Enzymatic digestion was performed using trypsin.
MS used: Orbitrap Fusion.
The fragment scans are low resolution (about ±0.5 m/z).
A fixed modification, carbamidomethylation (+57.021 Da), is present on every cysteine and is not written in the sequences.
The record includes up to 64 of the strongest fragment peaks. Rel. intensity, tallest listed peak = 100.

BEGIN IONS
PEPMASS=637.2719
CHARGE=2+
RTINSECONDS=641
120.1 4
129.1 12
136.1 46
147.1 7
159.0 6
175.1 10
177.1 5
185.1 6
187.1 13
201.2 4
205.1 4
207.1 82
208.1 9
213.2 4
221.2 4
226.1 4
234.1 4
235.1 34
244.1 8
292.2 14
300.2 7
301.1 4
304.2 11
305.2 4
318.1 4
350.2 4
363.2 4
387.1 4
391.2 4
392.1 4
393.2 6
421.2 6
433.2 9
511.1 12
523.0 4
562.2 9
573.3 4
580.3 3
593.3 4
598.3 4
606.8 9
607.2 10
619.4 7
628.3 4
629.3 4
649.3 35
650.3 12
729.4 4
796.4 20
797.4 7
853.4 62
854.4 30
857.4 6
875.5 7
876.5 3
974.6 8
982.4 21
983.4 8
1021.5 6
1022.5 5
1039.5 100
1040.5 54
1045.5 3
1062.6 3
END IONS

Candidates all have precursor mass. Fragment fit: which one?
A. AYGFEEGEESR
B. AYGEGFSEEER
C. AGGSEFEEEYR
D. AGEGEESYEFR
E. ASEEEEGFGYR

Candidate B.

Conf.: 0.99
Assigned peaks:
  120.1 immonium F
  136.1 immonium Y
  175.1 y1
  207.1 a2
  235.1 b2
  292.2 b3
  304.2 y2
  393.2 a4
  421.2 b4
  433.2 y3
  562.2 y4
  607.2 b6-H2O
  628.3 precursor-H2O 2+
  649.3 y5
  650.3 y5 isotope
  796.4 y6
  797.4 y6 isotope
  853.4 y7
  854.4 y7 isotope
  982.4 y8
  983.4 y8 isotope
  1021.5 y9-H2O
  1039.5 y9
  1040.5 y9 isotope